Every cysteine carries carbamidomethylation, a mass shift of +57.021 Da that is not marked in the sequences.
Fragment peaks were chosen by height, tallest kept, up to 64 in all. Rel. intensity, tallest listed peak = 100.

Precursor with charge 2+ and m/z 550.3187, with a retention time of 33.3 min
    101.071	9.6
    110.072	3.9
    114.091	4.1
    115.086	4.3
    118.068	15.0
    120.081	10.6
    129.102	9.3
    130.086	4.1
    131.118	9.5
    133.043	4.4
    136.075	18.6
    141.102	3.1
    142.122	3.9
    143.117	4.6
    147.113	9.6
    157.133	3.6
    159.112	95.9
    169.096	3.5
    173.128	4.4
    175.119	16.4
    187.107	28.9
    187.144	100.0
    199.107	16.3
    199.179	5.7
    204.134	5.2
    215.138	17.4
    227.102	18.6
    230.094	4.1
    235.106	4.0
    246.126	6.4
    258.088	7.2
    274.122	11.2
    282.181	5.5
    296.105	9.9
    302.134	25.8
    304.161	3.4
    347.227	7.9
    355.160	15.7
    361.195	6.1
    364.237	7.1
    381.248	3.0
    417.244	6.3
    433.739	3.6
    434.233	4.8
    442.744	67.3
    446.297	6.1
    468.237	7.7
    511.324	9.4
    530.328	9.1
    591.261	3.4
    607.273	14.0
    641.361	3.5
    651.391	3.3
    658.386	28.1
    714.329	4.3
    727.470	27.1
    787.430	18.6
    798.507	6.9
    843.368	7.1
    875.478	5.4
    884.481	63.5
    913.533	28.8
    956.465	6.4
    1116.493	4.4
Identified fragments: 159.112 -> a2; 187.107 -> b2; 913.533 -> y9; 727.470 -> y7; 302.134 -> b3; 355.160 -> b4-H2O; 147.113 -> y1; 129.102 -> y1-H2O; 347.227 -> y3; 364.237 -> y7^2; 798.507 -> y8; 446.297 -> y4; 282.181 -> int PAI; 130.086 -> y1-NH3; 169.096 -> b2-H2O; 381.248 -> int PAIV
Candidates, best first:
1. SVDAPAIVSLK (0.90)
Formula: C49H86N12O16
Mass error: -5.1 ppm
Neutral mass: 1098.623 Da
Cleavage: one end was not made by the enzyme
Order taken from the database: S1-V2, P5-I7, S9-L10

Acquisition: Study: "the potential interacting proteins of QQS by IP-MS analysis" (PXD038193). Sample organism: Arabidopsis thaliana. Conditions of this sample: material: anthers; time: flower stage 12-15; genotype: QQS overexpression (35S:QQS-GFP); extract: anti-GFP immunoprecipitation. Enzymatic digestion was performed using trypsin. Fragment spectra were generated by HCD and measured on LTQ.